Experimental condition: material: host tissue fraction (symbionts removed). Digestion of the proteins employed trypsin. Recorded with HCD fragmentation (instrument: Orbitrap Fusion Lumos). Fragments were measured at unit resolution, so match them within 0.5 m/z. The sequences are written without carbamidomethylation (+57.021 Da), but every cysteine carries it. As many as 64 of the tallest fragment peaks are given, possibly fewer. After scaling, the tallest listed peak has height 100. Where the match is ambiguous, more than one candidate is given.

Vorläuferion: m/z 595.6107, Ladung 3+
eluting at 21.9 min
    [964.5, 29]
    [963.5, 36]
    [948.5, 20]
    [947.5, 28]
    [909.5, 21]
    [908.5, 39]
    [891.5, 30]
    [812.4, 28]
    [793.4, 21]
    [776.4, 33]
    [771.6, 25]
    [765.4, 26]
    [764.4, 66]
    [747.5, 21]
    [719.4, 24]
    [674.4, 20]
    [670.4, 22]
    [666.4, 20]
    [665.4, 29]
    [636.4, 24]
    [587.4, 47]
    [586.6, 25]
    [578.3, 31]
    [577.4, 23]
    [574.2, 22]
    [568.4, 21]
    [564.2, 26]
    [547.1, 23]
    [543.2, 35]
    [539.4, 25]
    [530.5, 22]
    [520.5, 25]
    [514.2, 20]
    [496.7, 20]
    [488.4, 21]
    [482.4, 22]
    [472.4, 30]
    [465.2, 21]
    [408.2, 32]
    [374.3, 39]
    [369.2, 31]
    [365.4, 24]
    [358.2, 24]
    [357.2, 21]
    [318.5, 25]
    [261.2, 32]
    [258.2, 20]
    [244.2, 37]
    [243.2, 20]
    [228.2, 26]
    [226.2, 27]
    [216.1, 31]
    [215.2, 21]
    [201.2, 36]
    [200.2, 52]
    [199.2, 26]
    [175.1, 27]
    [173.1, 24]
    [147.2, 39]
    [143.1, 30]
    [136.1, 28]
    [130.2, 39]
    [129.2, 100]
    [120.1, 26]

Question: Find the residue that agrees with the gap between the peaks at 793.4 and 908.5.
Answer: Taking the difference yields 115.1, in agreement with aspartate (D), residue mass 115.0.

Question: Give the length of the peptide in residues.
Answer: Peptide length = 15 residues.

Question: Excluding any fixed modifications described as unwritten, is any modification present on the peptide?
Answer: None to report.

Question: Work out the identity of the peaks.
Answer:
y1 +K	147.2
y2 +N	261.2
y3 +F	408.2
y5 +EQ	665.4
y6 +Q	793.4
y7 +D	908.5
b2 +NT	216.1
b5 +EHG	539.4
b6 +P	636.4
b7 +Q	764.4
b9²⁺ +ID	496.7
y1-H2O	129.2
y2-H2O	243.2
b2-NH3	199.2
b4-NH3	465.2
y6-NH3 or y13-H2O²⁺	776.4
imm. F	120.1
b7 13C	765.4
y7 13C	909.5

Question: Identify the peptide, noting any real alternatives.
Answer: NTEHGPQIDQEQFNK [firm, 99%]